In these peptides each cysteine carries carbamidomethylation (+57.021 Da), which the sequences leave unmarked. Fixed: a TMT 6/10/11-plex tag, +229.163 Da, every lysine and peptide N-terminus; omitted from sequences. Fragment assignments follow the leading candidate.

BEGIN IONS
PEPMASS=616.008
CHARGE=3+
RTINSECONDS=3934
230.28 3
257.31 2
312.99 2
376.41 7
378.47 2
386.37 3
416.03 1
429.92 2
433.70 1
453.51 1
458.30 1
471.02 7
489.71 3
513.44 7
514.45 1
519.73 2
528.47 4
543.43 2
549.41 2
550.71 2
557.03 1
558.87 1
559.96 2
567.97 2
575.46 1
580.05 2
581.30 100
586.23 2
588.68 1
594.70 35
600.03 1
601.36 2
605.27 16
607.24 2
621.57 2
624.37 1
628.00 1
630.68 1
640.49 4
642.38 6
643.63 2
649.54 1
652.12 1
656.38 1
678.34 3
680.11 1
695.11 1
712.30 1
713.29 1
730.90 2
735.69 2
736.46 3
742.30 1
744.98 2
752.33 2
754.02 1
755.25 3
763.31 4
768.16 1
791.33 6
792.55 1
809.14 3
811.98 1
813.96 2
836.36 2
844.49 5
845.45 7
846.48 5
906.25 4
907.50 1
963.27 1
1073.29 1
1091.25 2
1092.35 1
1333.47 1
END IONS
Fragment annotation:
376.41 y1
513.44 y2
257.31 y2^2
642.38 y3
755.25 y4
471.02 y6^2
528.47 y7^2
678.34 b4
791.33 b5
605.27 y9-NH3^2
514.45 y2 M+1
Sequence: DIYGLN(+0.98)GQIEHK
Confidence: high
Lower-ranked matches: n/a
Formula: C77[13C]8H134N18[15N]2O25 | Calculated mass: 1845.0038 Da | Explained intensity: 20% | Backbone bonds with an ion: 7 of 11 | Protein: Lipid droplet-associated hydrolase (LDAH, Q9H6V9) | Position in protein: 108-119 | Measured neutral mass: 1845.002 Da

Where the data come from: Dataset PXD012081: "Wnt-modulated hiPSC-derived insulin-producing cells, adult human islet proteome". Organism: Homo sapiens. Sample details: run type: fraction series; material: hiPSC-derived pancreatic endocrine cells and adult pancreatic islets (mixed in TMT pool); extract: basic pH reversed-phase peptide fraction. Protease for the digest: trypsin. Mass spectrometer Orbitrap Fusion, fragmentation CID. The fragment scans are low resolution (about ±0.5 m/z).